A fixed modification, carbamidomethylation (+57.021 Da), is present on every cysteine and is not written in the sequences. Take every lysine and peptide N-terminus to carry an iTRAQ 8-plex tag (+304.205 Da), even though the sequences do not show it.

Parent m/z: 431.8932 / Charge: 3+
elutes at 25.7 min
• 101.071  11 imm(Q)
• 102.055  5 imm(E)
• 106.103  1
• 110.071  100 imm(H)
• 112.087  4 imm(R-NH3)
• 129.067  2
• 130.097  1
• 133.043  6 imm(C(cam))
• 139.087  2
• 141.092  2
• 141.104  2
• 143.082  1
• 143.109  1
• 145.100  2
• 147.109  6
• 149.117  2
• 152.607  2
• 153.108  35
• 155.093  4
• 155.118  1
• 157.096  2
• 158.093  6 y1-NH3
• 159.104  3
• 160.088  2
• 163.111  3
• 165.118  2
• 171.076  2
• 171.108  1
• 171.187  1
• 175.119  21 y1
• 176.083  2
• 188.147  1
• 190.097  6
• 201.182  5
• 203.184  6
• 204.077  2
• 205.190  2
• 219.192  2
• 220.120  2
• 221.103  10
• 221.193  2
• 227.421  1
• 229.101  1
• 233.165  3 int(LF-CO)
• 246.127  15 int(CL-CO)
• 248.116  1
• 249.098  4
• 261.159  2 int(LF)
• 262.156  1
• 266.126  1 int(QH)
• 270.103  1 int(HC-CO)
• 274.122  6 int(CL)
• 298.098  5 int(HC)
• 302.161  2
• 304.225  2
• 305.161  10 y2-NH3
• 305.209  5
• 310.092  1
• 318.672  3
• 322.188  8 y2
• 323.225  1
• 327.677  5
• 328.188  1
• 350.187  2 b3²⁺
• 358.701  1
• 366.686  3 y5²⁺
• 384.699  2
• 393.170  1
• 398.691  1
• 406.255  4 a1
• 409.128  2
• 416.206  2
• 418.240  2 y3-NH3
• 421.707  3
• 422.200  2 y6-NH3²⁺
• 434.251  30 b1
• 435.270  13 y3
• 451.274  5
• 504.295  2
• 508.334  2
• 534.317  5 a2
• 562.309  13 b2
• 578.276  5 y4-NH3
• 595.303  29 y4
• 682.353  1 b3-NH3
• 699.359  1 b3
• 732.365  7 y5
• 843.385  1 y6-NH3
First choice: EQHCLFR (secure)
Modified residues: only the fixed ones | Molecular formula: C49[13C]7H88N17[15N]O15S | Calculated mass: 1292.6602 Da | Mass error: -1.9 ppm | Bonds covered: 6 of 6 | Order not shown by the fragments: none

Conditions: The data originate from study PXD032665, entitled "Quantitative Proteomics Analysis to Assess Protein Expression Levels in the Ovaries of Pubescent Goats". Species sampled: Capra hircus. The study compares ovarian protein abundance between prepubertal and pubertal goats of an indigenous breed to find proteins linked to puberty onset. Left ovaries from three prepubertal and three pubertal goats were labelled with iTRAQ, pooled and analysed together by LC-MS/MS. Recorded for this sample: strain: Anhui white goat; material: ovary; itraq mix: prepubertal and pubertal ovaries. Proteins were digested with trypsin. Tandem mass spectra were obtained on Q Exactive HF.